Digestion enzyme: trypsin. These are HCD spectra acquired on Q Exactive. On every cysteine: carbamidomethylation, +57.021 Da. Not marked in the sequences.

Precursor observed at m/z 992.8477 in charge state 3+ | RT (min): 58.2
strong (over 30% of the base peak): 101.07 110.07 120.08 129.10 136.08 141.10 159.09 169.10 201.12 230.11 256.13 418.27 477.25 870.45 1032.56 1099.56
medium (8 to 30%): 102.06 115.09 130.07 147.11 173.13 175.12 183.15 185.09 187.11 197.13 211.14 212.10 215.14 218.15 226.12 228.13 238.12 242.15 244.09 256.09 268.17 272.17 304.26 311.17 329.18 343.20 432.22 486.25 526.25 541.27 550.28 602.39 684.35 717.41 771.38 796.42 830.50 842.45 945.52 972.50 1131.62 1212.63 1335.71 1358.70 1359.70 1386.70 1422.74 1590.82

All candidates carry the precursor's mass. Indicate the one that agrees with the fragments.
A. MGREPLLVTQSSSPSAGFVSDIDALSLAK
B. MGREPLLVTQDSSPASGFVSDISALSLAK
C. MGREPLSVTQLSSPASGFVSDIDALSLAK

MGREPLSVTQLSSPASGFVSDIDALSLAK, listed as C.

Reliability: very high
Explained peaks: imm(Q) = 101.07 | imm(E) = 102.06 | imm(F) = 120.08 | y1-H2O+ = 129.10 | int(PA-CO) = 141.10 | y1+ = 147.11 | int(PA) = 169.10 | int(PL-CO) = 183.15 | int(SP) = 185.09 | int(SV) = 187.11 | y2-NH3+ = 201.12 | int(PL) = 211.14 | int(TQ-H2O) = 212.10 | y2+ = 218.15 | int(TQ) = 230.11 | int(SPA-H2O) = 238.12 | int(QL) = 242.15 | int(SPA) = 256.13 | int(VTQ-H2O) = 311.17 | int(VTQ) = 329.18 | int(TQL) = 343.20 | y4+ = 418.27 | b9-H2O++ = 477.25 | b9++ = 486.25 | b10-H2O++ = 541.27 | b10++ = 550.28 | y6+ = 602.39 | b6+ = 684.35 | y7+ = 717.41 | b7+ = 771.38 | y8+ = 830.50 | a8+ = 842.45 | b8+ = 870.45 | y9+ = 945.52 | y10+ = 1032.56 | b10+ = 1099.56 | y11+ = 1131.62 | b11+ = 1212.63 | y13+ = 1335.71 | a13+ = 1358.70 | a13+ M+1 = 1359.70 | b13+ = 1386.70 | y14+ = 1422.74 | y16+ = 1590.82